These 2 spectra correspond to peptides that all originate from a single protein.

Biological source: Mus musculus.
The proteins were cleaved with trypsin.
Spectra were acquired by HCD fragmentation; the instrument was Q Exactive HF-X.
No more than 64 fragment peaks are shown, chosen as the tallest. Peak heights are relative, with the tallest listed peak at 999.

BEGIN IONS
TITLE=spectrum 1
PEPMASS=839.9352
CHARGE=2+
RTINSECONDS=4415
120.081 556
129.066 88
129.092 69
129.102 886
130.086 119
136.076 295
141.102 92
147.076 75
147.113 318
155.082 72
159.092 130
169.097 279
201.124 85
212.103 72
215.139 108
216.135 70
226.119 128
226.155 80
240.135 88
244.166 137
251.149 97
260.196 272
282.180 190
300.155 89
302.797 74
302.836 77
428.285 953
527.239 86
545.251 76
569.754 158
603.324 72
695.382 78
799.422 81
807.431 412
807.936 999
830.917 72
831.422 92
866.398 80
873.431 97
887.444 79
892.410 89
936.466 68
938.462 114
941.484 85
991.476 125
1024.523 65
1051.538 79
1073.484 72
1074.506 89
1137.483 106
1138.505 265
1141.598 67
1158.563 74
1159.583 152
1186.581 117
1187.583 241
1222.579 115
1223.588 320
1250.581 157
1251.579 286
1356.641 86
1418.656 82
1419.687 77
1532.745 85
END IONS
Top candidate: RFGLEGCEVM[Oxidation]IPALK - almost certain
Marked peaks: {"F immonium": 120.081, "y1-H2O": 129.102, "y1-NH3": 130.086, "y1": 147.113, "y2": 260.196, "internal-IPA": 282.180, "internal-GLE": 300.155, "y4": 428.285, "b10^2+": 569.754, "b5": 603.324, "p-CH4SO^2+": 807.936, "p-H2O^2+": 830.917, "p-NH3^2+": 831.422, "b8": 892.410, "b9": 991.476, "b10-CH4SO": 1074.506, "b10": 1138.505, "y11-CH4SO": 1141.598, "y11-H2O": 1187.583, "a11": 1223.588, "b11": 1251.579, "b13": 1419.687, "b14": 1532.745}

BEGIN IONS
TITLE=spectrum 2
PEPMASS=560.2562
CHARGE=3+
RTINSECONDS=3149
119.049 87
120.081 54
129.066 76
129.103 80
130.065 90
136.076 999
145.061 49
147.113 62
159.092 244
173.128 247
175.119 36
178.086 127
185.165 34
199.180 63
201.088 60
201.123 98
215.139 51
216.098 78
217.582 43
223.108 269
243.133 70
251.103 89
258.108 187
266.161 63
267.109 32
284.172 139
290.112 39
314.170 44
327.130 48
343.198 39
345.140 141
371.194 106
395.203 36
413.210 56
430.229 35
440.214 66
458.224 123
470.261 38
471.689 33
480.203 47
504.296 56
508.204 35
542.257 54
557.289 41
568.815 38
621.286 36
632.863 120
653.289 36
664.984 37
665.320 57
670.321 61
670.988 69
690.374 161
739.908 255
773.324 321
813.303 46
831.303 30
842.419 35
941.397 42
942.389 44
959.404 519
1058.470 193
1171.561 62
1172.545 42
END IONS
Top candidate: YSGAELVWCQEEHK - almost certain
Marked peaks: {"internal-GA": 129.066, "y1-H2O": 129.103, "Y immonium": 136.076, "internal-SG": 145.061, "y1": 147.113, "W immonium": 159.092, "internal-AE": 201.088, "internal-EL-CO": 215.139, "internal-SGA": 216.098, "a2": 223.108, "internal-EL": 243.133, "b2": 251.103, "internal-QE": 258.108, "y2-H2O": 266.161, "internal-EH": 267.109, "y2": 284.172, "b3-H2O": 290.112, "internal-AEL": 314.170, "internal-SGAE": 345.140, "internal-GAEL": 371.194, "y3-H2O": 395.203, "y3": 413.210, "y7-NH3^2+": 471.689, "y7^2+": 480.203, "b5": 508.204, "y4": 542.257, "b6": 621.286, "y5-NH3": 653.289, "y5": 670.321, "y6": 773.324, "y7-H2O": 941.397, "y7-NH3": 942.389, "y7": 959.404, "y8": 1058.470, "y9": 1171.561}

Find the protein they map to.
2-oxoglutarate dehydrogenase-like, mitochondrial (Ogdhl, E9Q7L0).

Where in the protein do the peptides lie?
RFGLEGCEVMIPALK (283-297), YSGAELVWCQEEHK (953-966).

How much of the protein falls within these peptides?
Residues covered: 29; residues in the protein: 1029; coverage: 3%.